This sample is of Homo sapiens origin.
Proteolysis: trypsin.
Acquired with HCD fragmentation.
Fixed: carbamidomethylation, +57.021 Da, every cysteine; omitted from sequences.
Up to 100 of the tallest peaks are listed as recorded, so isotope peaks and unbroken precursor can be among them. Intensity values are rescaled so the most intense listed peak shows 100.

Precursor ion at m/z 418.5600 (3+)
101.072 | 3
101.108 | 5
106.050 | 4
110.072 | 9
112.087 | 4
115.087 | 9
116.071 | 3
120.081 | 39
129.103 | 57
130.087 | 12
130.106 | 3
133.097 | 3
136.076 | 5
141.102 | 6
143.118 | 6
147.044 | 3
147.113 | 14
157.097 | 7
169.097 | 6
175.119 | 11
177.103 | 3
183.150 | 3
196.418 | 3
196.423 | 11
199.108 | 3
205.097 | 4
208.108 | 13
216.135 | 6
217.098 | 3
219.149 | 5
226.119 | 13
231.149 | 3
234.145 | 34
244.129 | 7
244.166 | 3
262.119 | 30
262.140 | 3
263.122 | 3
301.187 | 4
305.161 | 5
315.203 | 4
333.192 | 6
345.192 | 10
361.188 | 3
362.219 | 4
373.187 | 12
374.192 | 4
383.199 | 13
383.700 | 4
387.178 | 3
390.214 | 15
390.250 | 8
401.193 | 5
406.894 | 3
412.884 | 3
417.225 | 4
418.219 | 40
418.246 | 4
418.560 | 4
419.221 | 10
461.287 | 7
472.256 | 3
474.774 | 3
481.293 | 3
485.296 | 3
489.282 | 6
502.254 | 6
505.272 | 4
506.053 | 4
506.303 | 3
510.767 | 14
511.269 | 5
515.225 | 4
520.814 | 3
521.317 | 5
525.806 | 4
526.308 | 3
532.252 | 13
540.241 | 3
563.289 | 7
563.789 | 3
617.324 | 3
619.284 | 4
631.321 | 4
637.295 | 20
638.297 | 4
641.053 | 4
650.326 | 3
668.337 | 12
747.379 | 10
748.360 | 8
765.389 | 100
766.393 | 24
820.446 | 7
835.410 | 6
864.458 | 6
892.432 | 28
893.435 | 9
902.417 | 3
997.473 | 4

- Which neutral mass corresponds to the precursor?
  Mass (neutral) 1252.658 Da, computed as (m/z − 1.00728) × 3.

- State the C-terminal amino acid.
  Residue: lysine (K).

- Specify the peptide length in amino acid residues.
  A total of 11 residues.

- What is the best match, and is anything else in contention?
  KGGFVPYRDSK (prob. 99%)

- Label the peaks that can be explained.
  - 101.108: a1
- 112.087: immonium R-17
- 120.081: immonium F
- 129.103: y1-18
- 130.087: y1-17
- 130.106: y1-18 M+1
- 136.076: immonium Y
- 147.113: y1
- 169.097: b2-17
- 177.103: int GF-28
- 205.097: int GF
- 216.135: y2-18
- 226.119: b3-17
- 234.145: y2
- 262.119: int GGF
- 263.122: int GGF M+1
- 361.188: int GGFV
- 362.219: a4
- 373.187: b4-17
- 374.192: b4-17 M+1
- 383.199: y6^2
- 383.700: y6^2 M+1
- 390.214: b4
- 412.884: precursor-17^3
- 417.225: int PYR
- 418.560: precursor^3
- 461.287: a5
- 472.256: b5-17
- 489.282: b5
- 502.254: b9-17^2
- 505.272: y4
- 510.767: b9^2
- 511.269: b9^2 M+1
- 532.252: int PYRD
- 563.289: y10^2
- 563.789: y10^2 M+1
- 619.284: int PYRDS
- 650.326: y5-18
- 668.337: y5
- 747.379: y6-18
- 748.360: y6-17
- 765.389: y6
- 766.393: y6 M+1
- 864.458: y7

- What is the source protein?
  Chromosome-associated kinesin KIF4A (KIF4A, O95239), residues 282 to 292.